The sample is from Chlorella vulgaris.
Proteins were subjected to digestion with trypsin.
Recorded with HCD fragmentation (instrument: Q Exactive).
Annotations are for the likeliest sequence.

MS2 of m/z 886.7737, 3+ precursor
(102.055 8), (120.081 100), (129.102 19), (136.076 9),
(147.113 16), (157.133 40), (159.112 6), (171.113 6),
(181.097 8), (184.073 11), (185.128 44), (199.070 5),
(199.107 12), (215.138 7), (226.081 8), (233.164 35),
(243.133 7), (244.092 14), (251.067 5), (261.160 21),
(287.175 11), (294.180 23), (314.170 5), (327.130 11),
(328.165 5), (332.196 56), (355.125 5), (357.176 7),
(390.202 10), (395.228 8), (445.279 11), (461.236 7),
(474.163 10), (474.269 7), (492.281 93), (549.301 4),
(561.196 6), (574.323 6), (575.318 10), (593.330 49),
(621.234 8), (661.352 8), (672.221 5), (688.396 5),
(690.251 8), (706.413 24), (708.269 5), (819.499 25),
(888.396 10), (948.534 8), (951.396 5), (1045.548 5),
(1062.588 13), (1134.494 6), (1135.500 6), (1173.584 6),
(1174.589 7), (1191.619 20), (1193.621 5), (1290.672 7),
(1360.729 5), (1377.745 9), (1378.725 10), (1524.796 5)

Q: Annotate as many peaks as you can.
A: 147.113 y1, 294.180 y2, 395.228 y3, 492.281 y4, 593.330 y5, 706.413 y6, 819.499 y7, 948.534 y8, 1062.588 y9, 1191.619 y10, 1290.672 y11, 1377.745 y12, 1524.796 y13, 185.128 b2, 332.196 b3, 445.279 b4, 574.323 b5, 661.352 b6, 1134.494 b10, 129.102 y1-H2O, 474.269 y4-H2O, 575.318 y5-H2O, 688.396 y6-H2O, 1045.548 y9-NH3, 1174.589 y10-NH3, 157.133 a2, 171.113 internal TP-CO, 181.097 internal TP-H2O, 199.107 internal TP, 215.138 internal LT, 226.081 internal EN-H2O, 233.164 internal IF-CO, 243.133 internal IE, 244.092 internal EN, 261.160 internal IF, 327.130 internal PDN, 357.176 internal NEL, 390.202 internal FIE, 474.163 internal PDNM(ox), 621.234 internal PDNM(ox)F, 708.269 internal PDNM(ox)FS, 102.055 immonium E, 120.081 immonium F, 1135.500 b10 M+1

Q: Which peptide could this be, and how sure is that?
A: AIFIESPDNM(ox)FSVENELLTPTFK (very strong, 99%)

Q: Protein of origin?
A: Long-chain-fatty-acid--CoA ligase (D9Q98_005564, A0A9D4YVZ4), residues 612 to 634.

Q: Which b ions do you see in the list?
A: b2, b3, b4, b5, b6 and b10.